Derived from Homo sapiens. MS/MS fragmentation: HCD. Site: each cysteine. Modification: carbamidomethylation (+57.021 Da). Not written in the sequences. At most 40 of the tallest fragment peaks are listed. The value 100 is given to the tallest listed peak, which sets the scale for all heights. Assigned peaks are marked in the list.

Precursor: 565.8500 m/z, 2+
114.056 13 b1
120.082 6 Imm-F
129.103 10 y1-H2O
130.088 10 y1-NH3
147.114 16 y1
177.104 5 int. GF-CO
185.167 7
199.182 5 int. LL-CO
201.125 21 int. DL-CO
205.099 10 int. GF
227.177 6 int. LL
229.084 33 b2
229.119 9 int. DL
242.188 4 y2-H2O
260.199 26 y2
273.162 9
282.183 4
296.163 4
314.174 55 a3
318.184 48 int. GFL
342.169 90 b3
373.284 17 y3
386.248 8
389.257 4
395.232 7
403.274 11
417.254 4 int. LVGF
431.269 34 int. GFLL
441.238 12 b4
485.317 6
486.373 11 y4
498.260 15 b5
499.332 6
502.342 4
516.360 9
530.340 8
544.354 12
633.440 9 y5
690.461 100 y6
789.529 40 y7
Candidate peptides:
1. [+42.0106]-ADLVGFLLLK [0.99]
Mods: acetylation on the N-terminus; Calculated mass: 1129.6747 Da; Matched intensity: 86%; From protein: Melanoma-associated antigen 1 (MAGEA1, P43355); Position in protein: 107-116; Observed mass: 1129.685 Da; Order not shown by the fragments: none